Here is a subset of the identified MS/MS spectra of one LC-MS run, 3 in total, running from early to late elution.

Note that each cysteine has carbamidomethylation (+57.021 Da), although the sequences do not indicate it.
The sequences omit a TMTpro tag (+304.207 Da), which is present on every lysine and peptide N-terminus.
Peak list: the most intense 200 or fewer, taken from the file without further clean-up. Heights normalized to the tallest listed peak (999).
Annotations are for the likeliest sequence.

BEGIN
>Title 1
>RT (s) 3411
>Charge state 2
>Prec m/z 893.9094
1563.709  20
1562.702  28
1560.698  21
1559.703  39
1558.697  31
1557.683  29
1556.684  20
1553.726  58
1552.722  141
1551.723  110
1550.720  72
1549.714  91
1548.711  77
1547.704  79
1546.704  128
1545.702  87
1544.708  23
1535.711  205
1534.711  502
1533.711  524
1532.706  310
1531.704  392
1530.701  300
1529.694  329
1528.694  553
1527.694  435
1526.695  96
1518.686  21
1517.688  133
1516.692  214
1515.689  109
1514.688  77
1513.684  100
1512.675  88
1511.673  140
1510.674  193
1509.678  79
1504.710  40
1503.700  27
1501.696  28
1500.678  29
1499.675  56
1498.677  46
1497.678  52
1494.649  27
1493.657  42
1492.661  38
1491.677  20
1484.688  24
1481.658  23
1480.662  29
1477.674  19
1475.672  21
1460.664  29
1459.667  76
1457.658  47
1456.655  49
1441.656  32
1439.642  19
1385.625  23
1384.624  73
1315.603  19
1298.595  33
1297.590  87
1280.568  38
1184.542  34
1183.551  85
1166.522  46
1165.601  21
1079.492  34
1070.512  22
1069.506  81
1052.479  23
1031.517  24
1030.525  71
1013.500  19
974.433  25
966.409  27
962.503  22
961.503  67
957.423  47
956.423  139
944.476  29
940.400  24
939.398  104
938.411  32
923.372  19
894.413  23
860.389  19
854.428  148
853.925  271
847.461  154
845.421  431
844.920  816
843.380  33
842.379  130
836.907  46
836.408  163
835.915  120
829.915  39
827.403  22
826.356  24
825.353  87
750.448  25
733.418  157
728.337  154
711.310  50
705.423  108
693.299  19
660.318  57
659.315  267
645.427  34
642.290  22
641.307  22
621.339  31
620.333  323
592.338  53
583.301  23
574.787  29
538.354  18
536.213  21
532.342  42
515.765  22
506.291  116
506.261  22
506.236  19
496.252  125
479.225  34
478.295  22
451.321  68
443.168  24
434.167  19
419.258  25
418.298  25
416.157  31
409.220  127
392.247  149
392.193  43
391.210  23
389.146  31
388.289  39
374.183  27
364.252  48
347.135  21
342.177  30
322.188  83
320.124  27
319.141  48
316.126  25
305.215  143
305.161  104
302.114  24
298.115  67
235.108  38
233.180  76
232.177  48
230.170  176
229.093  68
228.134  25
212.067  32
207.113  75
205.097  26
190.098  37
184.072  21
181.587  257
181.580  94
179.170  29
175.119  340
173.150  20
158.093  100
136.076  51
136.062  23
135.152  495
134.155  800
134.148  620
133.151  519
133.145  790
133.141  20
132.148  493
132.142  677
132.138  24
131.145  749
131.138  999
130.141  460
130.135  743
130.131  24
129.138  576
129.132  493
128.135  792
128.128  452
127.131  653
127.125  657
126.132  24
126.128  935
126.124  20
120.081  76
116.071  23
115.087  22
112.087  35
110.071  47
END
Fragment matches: 112.087 [immonium R-NH3] | 120.081 [immonium F] | 126.124 [reporter] | 126.128 [reporter] | 126.132 [reporter] | 127.125 [reporter] | 127.131 [reporter] | 128.128 [reporter] | 128.135 [reporter] | 129.132 [reporter] | 129.138 [reporter] | 130.131 [reporter] | 130.135 [reporter] | 130.141 [reporter] | 131.138 [reporter] | 131.145 [reporter] | 132.138 [reporter] | 132.142 [reporter] | 132.148 [reporter] | 133.141 [reporter] | 133.145 [reporter] | 133.151 [reporter] | 134.148 [reporter] | 134.155 [reporter] | 135.152 [reporter] | 136.076 [immonium Y] | 158.093 [y1-NH3] | 175.119 [y1] | 305.161 [y2-NH3] | 305.215 [whole tag] | 322.188 [y2] | 342.177 [int. NNI] | 364.252 [a1] | 391.210 [y3-H2O] | 392.193 [y3-NH3] | 392.247 [b1] | 409.220 [y3] | 478.295 [a2] | 479.225 [y4-NH3] | 496.252 [y4] | 506.291 [b2] | 592.338 [a3] | 620.333 [b3] | 621.339 [b3+i] | 641.307 [y5-H2O] | 642.290 [y5-NH3] | 659.315 [y5] | 660.318 [y5+i] | 705.423 [a4] | 728.337 [y6-H3PO4] | 733.418 [b4] | 842.379 [y7-H3PO4] | 843.380 [y7-H3PO4+i] | 844.920 [parent-H3PO4^2] | 845.421 [parent-H3PO4^2+i] | 847.461 [b5] | 944.476 [b6-NH3] | 956.423 [y8-H3PO4] | 957.423 [y8-H3PO4+i] | 961.503 [b6] | 962.503 [b6+i] | 1030.525 [b7-H3PO4] | 1069.506 [y9-H3PO4] | 1070.512 [y9-H3PO4+i] | 1183.551 [y10-H3PO4] | 1297.590 [y11-H3PO4] | 1298.595 [y11-H3PO4+i]
Possible identities:
1. SNNINNS(+79.97)YSSFR - 99%
Chemical formula: C66[13C]7H113N20[15N]2O28P
Theoretical neutral mass: 1785.8008 Da
Cleavages seen: 11 of 11
Taxon: Plasmodium falciparum
Stretches of unproven order: none

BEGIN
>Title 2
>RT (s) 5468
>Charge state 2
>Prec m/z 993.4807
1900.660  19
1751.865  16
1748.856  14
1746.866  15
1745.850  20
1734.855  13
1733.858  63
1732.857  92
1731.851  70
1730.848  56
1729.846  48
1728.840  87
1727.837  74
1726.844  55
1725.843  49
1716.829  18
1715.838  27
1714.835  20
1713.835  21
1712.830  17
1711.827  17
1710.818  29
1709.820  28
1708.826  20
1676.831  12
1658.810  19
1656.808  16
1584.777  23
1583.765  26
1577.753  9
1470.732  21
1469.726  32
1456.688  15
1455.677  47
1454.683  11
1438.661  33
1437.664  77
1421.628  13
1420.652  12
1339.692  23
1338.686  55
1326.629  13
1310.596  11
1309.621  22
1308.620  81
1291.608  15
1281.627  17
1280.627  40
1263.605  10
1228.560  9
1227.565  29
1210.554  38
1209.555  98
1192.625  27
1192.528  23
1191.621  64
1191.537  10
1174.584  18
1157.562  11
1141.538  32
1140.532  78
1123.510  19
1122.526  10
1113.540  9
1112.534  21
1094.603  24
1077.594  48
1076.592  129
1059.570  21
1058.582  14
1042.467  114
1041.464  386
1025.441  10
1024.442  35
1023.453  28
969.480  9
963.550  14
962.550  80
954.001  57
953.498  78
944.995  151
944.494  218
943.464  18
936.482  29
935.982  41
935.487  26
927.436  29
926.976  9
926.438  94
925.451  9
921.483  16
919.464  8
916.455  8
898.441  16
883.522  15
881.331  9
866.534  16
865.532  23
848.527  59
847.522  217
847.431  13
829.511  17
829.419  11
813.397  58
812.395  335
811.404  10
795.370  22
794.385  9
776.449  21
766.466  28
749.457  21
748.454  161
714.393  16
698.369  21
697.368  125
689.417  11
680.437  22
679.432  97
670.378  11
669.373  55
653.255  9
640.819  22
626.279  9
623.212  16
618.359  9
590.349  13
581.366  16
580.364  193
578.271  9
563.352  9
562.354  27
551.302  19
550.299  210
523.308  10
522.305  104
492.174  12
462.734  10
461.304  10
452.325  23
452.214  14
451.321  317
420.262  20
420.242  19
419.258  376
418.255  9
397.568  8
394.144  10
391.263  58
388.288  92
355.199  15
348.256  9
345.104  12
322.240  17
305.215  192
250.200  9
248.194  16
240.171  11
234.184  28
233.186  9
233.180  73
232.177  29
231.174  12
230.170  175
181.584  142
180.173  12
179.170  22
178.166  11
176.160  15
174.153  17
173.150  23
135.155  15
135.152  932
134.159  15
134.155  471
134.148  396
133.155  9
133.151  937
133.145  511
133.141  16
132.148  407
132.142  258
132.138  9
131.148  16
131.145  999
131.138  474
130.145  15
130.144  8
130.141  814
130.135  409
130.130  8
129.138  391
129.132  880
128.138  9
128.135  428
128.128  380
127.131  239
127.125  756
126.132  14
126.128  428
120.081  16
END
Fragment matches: 120.081 [immonium F] | 126.128 [reporter] | 126.132 [reporter] | 127.125 [reporter] | 127.131 [reporter] | 128.128 [reporter] | 128.135 [reporter] | 128.138 [reporter] | 129.132 [reporter] | 129.138 [reporter] | 130.130 [reporter] | 130.135 [reporter] | 130.141 [reporter] | 130.144 [reporter] | 130.145 [reporter] | 131.138 [reporter] | 131.145 [reporter] | 131.148 [reporter] | 132.138 [reporter] | 132.142 [reporter] | 132.148 [reporter] | 133.141 [reporter] | 133.145 [reporter] | 133.151 [reporter] | 133.155 [reporter] | 134.148 [reporter] | 134.155 [reporter] | 134.159 [reporter] | 135.152 [reporter] | 135.155 [reporter] | 305.215 [whole tag] | 345.104 [int. DND] | 391.263 [a1] | 394.144 [int. MFD] | 419.258 [b1] | 420.262 [b1+i] | 451.321 [y1] | 452.325 [y1+i] | 492.174 [int. FDND] | 522.305 [a2] | 523.308 [a2+i] | 550.299 [b2] | 551.302 [b2+i] | 562.354 [y2-H2O] | 563.352 [y2-H2O+i] | 580.364 [y2] | 581.366 [y2+i] | 669.373 [a3] | 670.378 [a3+i] | 679.432 [y3] | 680.437 [y3+i] | 697.368 [b3] | 698.369 [b3+i] | 748.454 [y4-H3PO4] | 749.457 [y4-H3PO4+i] | 794.385 [b4-H2O] | 795.370 [b4-NH3] | 812.395 [b4] | 813.397 [b4+i] | 847.522 [y5-H3PO4] | 848.527 [y5-H3PO4+i] | 898.441 [a5] | 926.438 [b5] | 927.436 [b5+i] | 944.494 [parent-H3PO4^2] | 944.995 [parent-H3PO4^2+i] | 962.550 [y6-H3PO4] | 963.550 [y6-H3PO4+i] | 1023.453 [b6-H2O] | 1024.442 [b6-NH3] | 1025.441 [b6-NH3+i] | 1041.464 [b6] | 1042.467 [b6+i] | 1076.592 [y7-H3PO4] | 1077.594 [y7-H3PO4+i] | 1112.534 [a7] | 1113.540 [a7+i] | 1122.526 [b7-H2O] | 1123.510 [b7-NH3] | 1140.532 [b7] | 1141.538 [b7+i] | 1191.621 [y8-H3PO4] | 1192.625 [y8-H3PO4+i] | 1209.555 [b8-H3PO4] | 1210.554 [b8-H3PO4+i] | 1308.620 [b9-H3PO4] | 1309.621 [b9-H3PO4+i] | 1338.686 [y9-H3PO4] | 1339.692 [y9-H3PO4+i] | 1437.664 [b10-H3PO4] | 1438.661 [b10-H3PO4+i] | 1469.726 [y10-H3PO4] | 1470.732 [y10-H3PO4+i]
Possible identities:
1. NMFDNDVS(+79.97)VEK - 99%
Chemical formula: C70[13C]14H135N16[15N]4O30PS
Theoretical neutral mass: 1984.9462 Da
Cleavages seen: 10 of 10
Taxon: Plasmodium falciparum
Stretches of unproven order: none

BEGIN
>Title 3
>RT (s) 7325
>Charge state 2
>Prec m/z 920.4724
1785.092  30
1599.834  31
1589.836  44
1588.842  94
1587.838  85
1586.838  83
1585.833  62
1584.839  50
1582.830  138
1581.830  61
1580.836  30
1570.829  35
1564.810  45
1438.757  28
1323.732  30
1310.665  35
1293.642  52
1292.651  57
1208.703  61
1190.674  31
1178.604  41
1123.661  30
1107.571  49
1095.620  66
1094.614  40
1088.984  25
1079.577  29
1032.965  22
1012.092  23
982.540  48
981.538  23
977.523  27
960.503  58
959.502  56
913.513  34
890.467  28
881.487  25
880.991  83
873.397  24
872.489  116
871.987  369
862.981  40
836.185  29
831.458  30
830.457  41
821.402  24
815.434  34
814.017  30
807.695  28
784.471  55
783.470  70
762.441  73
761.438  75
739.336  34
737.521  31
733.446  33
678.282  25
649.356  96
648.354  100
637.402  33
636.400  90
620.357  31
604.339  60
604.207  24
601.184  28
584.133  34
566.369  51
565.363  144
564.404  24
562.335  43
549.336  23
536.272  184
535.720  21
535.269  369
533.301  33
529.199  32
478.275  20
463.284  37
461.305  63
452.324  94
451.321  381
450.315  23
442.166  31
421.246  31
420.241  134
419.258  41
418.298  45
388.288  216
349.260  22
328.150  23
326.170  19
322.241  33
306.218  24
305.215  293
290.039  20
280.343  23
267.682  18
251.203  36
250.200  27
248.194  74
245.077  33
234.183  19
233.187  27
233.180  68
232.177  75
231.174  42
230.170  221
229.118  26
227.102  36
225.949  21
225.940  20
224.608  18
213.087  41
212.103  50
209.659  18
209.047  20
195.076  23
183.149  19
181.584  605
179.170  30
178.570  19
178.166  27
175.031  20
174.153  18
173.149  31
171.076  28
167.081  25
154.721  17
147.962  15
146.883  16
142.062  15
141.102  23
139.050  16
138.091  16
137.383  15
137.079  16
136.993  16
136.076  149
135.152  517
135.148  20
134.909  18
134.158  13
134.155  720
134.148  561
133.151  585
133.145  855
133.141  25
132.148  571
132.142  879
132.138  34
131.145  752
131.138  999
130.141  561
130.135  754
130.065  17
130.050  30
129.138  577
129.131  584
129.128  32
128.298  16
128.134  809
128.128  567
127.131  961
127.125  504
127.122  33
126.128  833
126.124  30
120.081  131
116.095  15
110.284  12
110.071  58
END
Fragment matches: 120.081 [immonium F] | 126.124 [reporter] | 126.128 [reporter] | 127.122 [reporter] | 127.125 [reporter] | 127.131 [reporter] | 128.128 [reporter] | 128.134 [reporter] | 129.128 [reporter] | 129.131 [reporter] | 129.138 [reporter] | 130.135 [reporter] | 130.141 [reporter] | 131.138 [reporter] | 131.145 [reporter] | 132.138 [reporter] | 132.142 [reporter] | 132.148 [reporter] | 133.141 [reporter] | 133.145 [reporter] | 133.151 [reporter] | 134.148 [reporter] | 134.155 [reporter] | 134.158 [reporter] | 135.148 [reporter] | 135.152 [reporter] | 305.215 [whole tag] | 306.218 [whole tag+i] | 420.241 [b1] | 421.246 [b1+i] | 451.321 [y1] | 452.324 [y1+i] | 535.269 [b2] | 536.272 [b2+i] | 565.363 [y2] | 566.369 [y2+i] | 620.357 [a3] | 636.400 [y3] | 637.402 [y3+i] | 648.354 [b3] | 733.446 [a4] | 761.438 [b4] | 762.441 [b4+i] | 783.470 [y4] | 784.471 [y4+i] | 830.457 [b5-H3PO4] | 831.458 [b5-H3PO4+i] | 959.502 [b6-H3PO4] | 960.503 [b6-H3PO4+i] | 981.538 [y6-H3PO4] | 1094.614 [y7-H3PO4]
Possible identities:
1. DDILS(+79.97)EFANK - 99%
Chemical formula: C66[13C]14H129N14[15N]4O28P
Theoretical neutral mass: 1838.9312 Da
Cleavages seen: 8 of 9
Taxon: Plasmodium falciparum
Stretches of unproven order: S5-E6

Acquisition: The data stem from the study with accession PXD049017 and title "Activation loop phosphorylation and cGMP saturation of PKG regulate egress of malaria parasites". Sample from Plasmodium falciparum 3D7. Sample details: strain: 3D7; material: schizonts; treatment: compound 2 for 2 h then washout for 15 min; extract: phosphopeptides (SMOAC TiO2 and Fe-NTA), high pH reversed-phase fraction; tmt mix: PKG-GFP control, pkg T695A and pkg T695E lines (rapamycin treated), 3 biological x 2 technical replicates; fraction: 4. The peptides come from proteins digested with trypsin. Fragmentation by HCD; spectra measured on Orbitrap Eclipse.